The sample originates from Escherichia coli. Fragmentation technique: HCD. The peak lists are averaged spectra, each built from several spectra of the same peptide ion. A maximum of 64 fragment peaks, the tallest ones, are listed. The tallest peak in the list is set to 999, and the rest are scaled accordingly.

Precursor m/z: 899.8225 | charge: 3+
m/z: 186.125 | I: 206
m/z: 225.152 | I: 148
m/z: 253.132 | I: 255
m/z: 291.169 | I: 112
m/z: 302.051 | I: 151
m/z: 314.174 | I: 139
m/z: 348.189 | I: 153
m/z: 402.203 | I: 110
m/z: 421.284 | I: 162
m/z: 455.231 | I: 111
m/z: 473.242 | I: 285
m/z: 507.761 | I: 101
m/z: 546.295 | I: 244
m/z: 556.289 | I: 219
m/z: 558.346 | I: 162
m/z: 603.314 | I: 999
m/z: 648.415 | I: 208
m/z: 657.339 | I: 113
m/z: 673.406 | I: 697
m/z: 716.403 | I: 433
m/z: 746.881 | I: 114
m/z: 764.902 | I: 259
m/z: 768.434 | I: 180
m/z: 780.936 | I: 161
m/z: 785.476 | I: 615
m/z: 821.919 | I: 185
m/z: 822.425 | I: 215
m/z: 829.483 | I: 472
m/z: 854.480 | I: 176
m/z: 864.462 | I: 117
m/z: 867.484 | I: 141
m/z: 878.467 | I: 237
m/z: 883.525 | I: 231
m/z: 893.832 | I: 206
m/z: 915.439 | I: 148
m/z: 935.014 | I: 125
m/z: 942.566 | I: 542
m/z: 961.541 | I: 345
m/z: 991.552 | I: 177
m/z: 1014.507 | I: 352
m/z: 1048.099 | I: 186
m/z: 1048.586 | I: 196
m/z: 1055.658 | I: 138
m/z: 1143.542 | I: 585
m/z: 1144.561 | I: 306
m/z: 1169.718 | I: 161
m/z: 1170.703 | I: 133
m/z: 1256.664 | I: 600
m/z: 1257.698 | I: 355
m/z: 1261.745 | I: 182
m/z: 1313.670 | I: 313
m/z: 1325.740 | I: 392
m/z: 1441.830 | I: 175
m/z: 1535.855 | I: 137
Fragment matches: 291.17: y3, 348.19: y4, 546.30: y6, 603.31: y7, 716.40: y8, 829.48: y9, 942.57: y10, 1055.66: y11, 1169.72: y12, 1441.83: y15, 556.29: b5, 657.34: b6, 915.44: b9, 1014.51: b10, 507.76: b10(2+), 1143.54: b11, 1256.66: b12, 1313.67: b13, 764.90: b15(2+), 821.92: b16(2+), 878.47: b17(2+), 935.01: b18(2+), 991.55: b19(2+), 1048.10: b20(2+), 186.13: y2-H2O, 883.53: y18-NH3(2+), 893.83: parent-H2O(3+), 822.43: b16(2+) iso1, 1048.59: b20(2+) iso1, 1144.56: b11 iso1, 1170.70: y12 iso1
Interpretation: LRNGDTSNGVELGKSNILLIGPTGSGK
Probability correct: 99%
Modified residues: none; Cleavages seen: 16 of 26; Order not shown by the fragments: L1-D5, S7-G9, K14-S15, P22-T23, S25-K27